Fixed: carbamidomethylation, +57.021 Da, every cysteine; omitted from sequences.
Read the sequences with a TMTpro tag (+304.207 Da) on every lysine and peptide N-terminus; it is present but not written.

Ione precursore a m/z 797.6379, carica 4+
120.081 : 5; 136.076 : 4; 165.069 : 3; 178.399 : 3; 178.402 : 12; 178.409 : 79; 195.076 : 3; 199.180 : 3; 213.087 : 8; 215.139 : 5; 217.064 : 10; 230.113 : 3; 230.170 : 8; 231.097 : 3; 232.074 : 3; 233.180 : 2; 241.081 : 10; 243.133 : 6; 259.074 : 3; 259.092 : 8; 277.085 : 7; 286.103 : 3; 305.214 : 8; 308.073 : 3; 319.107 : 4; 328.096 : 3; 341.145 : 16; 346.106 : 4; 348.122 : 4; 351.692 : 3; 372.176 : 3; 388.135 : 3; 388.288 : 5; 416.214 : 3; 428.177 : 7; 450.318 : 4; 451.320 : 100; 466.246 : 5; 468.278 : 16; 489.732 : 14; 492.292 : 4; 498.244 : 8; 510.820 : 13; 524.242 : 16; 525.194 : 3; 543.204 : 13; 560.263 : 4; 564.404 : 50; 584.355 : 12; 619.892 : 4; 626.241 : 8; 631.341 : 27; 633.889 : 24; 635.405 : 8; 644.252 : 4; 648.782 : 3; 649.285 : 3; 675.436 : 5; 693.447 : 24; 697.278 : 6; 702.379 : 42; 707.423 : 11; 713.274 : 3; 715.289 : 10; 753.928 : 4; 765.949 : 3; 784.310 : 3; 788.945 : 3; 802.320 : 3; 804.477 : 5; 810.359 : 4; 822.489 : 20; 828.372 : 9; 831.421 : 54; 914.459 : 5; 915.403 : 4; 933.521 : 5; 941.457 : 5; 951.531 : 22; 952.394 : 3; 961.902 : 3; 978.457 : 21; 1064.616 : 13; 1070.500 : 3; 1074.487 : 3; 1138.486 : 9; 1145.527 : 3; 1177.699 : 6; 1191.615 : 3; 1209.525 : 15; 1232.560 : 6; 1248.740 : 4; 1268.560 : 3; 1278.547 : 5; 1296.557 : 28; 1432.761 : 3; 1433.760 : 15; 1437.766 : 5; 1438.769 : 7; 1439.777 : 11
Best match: YYAEM[Oxidation]CASPDQSDTALLEEELK
How sure: 0.99
Lower-ranked matches: nothing close
Modifications: oxidation on M5
Chemical formula: C125[13C]14H217N27[15N]4O49S2
Monoisotopic mass: 3186.5234 Da
Explained intensity: 60%
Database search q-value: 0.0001
From protein: Glucose 1,6-bisphosphate synthase (PGM2L1, Q6PCE3)
Taxon: Homo sapiens
Precursor neutral mass: 3186.522 Da
Order not shown by the fragments: P9-T14
Peak labels:
ion	m/z
y1	451.32
b4	831.42
y2	564.40
b3	702.38
b8	1296.56
b2	631.34
y3	693.45
y5	951.53
b5	978.46
y4	822.49
internal-PDQ	341.15
b1	468.28
b7	1209.53
y6	1064.62
internal-PDQSD	543.20
internal-EE-H2O	241.08
b6	1138.49
internal-PD	213.09
internal-EE	259.09
cleaved tag	305.21
internal-EM[Oxidation]	277.09
internal-SPDQ	428.18
b8-CH4SO	1232.56
internal-LE	243.13
y7	1177.70
y5-H2O	933.52
y3-H2O	675.44
internal-LE-CO	215.14
y4-H2O	804.48
b5-CH4SO	914.46
b8-H2O	1278.55
internal-CAS	319.11
internal-AEM[Oxidation]	348.12
internal-PDQSDT	644.25
imm(Y)	136.08
y8	1248.74
internal-LEE	372.18
internal-EM[Oxidation]-H2O	259.07
b7-CH4SO	1145.53
internal-EE-CO	231.10
internal-M[Oxidation]C	308.07
internal-CA	232.07
a8	1268.56
b6-CH4SO	1074.49
internal-EEE	388.14

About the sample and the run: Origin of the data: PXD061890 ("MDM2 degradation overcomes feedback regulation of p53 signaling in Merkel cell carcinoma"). The biological material was derived from Homo sapiens. Cells lysed in 8 M urea/EPPS, reduced (TCEP), alkylated (iodoacetamide), methanol-chloroform precipitated, trypsin digested, TMT labelled and fractionated; analysed on Orbitrap Fusion Lumos. The proteins had been digested by trypsin. Acquisition: HCD on Orbitrap Fusion Lumos.